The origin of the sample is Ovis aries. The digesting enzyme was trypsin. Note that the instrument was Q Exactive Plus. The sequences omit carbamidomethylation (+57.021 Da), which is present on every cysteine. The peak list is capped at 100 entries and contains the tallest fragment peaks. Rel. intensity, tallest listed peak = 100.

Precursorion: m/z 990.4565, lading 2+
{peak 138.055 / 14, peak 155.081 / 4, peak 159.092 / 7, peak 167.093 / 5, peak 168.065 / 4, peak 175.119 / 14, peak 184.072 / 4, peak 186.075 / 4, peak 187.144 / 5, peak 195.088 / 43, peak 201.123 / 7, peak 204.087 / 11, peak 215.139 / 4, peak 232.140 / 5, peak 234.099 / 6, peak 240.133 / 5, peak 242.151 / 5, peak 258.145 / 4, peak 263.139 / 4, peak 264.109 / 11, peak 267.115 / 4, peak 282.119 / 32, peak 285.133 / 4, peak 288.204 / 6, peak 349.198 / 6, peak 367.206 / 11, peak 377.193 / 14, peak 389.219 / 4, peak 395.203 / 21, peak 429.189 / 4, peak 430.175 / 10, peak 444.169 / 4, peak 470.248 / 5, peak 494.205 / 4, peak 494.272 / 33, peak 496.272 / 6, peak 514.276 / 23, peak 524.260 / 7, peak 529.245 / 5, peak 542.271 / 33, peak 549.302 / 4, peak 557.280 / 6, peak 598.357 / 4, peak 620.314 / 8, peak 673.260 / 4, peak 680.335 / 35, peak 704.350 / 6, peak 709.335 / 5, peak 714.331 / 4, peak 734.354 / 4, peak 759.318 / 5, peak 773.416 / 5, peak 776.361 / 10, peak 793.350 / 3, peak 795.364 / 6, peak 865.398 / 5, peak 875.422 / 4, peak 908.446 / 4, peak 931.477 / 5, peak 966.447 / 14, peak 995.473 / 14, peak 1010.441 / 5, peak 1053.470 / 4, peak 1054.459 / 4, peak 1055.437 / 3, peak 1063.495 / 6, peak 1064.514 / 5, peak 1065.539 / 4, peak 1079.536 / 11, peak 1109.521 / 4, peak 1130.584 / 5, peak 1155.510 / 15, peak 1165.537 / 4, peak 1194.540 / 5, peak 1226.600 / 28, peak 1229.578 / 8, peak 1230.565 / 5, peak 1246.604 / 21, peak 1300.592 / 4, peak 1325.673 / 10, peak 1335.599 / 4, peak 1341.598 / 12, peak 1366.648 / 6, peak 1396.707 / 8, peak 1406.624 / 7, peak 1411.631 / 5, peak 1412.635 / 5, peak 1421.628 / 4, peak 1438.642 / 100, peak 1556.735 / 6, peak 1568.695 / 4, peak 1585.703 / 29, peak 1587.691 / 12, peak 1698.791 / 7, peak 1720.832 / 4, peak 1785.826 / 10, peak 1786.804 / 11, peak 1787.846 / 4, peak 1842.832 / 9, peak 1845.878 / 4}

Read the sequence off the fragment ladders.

For the precursor at m/z 990.4565 in charge state 2+, the neutral mass is 1978.898 Da.

y ladder from the C-terminus, baseline water + proton = 19.018:
y1 175.119: +156.101 = R
y2 232.140: +57.021 = G
y4 494.272: +262.132 = a gap (could be V + Y, in either order)
y ion 680.335: +186.063 = a gap (could be W, or A + D, or E + G, in either order)
y ion 795.364: +115.029 = D
y ion 908.446: +113.082 = L/I
y ion 995.473: +87.027 = S
y ion 1155.510: +160.037 = C(+57.02)
y ion 1341.598: +186.088 = W
y ion 1438.642: +97.044 = P
y ion 1585.703: +147.061 = F
y ion 1698.791: +113.088 = L/I
y ion 1785.826: +87.035 = S
y ion 1842.832: +57.006 = G
MH+ exceeds the last y ion by 137.07, corresponding to H

Reading the b ions from the N-terminus, with a proton (1.007) as the start:
b2 195.088: +194.081 = a gap (could be G + H, in either order)
b3 282.119: +87.031 = S
b4 395.203: +113.084 = L/I
b5 542.271: +147.068 = F

Putting the steps together: HGSLFPWCSLD<186.063><262.132>GR. This is not a full sequence. Leu and Ile weigh the same, so both are written L.

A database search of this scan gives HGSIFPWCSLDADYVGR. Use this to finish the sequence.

AD accounts for the 186.063 gap (calc. 186.064).
YV accounts for the 262.132 gap (calc. 262.132).
The peptide's calculated mass is 1978.900 Da.

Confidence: confident
Peak assignments: [(175.119, "y1"), (232.140, "y2"), (494.272, "y4"), (680.335, "y6"), (795.364, "y7"), (908.446, "y8"), (995.473, "y9"), (1155.510, "y10"), (1341.598, "y11"), (1438.642, "y12"), (1585.703, "y13"), (1698.791, "y14"), (1785.826, "y15"), (1842.832, "y16"), (195.088, "b2"), (282.119, "b3"), (395.203, "b4"), (542.271, "b5"), (1568.695, "y13-NH3"), (264.109, "b3-H2O"), (377.193, "b4-H2O"), (524.260, "b5-H2O"), (1054.459, "b9-H2O"), (167.093, "a2"), (367.206, "a4"), (514.276, "a5"), (201.123, "internal SI"), (240.133, "internal GSI-H2O"), (258.145, "internal GSI"), (263.139, "internal YV"), (444.169, "internal PWC"), (159.092, "imm. W")]